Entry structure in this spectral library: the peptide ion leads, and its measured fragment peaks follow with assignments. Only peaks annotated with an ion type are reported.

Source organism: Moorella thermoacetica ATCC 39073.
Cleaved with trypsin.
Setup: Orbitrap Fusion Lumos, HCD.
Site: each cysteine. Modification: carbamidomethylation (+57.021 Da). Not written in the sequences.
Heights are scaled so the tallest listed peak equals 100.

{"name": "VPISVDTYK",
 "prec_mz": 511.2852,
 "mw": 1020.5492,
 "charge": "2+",
 "mzs": [129.10, 130.09, 136.08, 147.11, 169.13, 197.13, 298.18, 310.18, 403.18, 411.22, 452.74, 461.75, 526.25, 625.32, 712.35, 825.44, 922.49],
 "intensities": [9, 6, 43, 12, 24, 22, 5, 10, 5, 13, 5, 54, 11, 9, 100, 51, 20],
 "ann": ["y(1)-H2O", "y(1)-NH3", "imm. Y", "y(1)", "a(2)", "b(2)", "int(PIS)", "y(2)", "int(SVDT)", "y(3)", "y(8)-H2O(2+)", "y(8)(2+)", "y(4)", "y(5)", "y(6)", "y(7)", "y(8)"]}
Est. probability: 90%